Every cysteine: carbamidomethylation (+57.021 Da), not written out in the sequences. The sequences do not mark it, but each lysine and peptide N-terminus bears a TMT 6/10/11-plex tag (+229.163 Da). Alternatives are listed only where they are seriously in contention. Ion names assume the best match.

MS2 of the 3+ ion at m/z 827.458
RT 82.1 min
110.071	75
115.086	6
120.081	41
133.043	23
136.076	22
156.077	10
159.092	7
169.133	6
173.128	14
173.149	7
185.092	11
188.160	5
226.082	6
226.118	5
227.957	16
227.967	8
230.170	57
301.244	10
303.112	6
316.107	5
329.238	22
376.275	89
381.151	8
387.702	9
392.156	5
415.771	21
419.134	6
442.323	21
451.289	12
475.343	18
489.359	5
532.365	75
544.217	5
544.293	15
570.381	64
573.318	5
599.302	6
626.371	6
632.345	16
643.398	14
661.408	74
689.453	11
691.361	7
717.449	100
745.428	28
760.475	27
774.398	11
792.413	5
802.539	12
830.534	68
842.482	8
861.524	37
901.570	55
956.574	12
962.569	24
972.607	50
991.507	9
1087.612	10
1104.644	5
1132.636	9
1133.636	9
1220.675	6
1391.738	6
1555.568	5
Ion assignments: 376.275 [y1], 475.343 [y2], 532.365 [y3], 661.408 [y4], 760.475 [y5], 861.524 [y6], 962.569 [y7], 329.238 [b1], 442.323 [b2], 570.381 [b3], 717.449 [b4], 830.534 [b5], 901.570 [b6], 972.607 [b7], 1132.636 [b8], 643.398 [y4-H2O], 301.244 [a1], 689.453 [a4], 802.539 [a5], 1104.644 [a8], 303.112 [int(AAC)], 419.134 [int(CSGN)], 120.081 [Imm-F], 133.043 [Imm-C(cam)], 230.170 [tag ion], 1133.636 [b8 iso1]
Best match: VLQFIAACSGNQTTVEGVK, probability 0.99
Chemical formula: C103[13C]8H184N26[15N]2O33S | Backbone bonds with an ion: 15 of 18 | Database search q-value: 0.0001 | Order not fixed by the main ion series: S9-Q12

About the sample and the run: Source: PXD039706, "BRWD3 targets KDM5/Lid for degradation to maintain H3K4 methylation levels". Sampled organism(s): Drosophila melanogaster. The sample: material: embryos; time: 18-24 h after egg laying; extract: anti-HA immunoprecipitation; mixed conditions: BRWD3-HA IP and Oregon-R control IP, 3 replicates each. Proteolytic enzyme: trypsin. The fragmentation method was HCD, and the measurements were made on Orbitrap Fusion.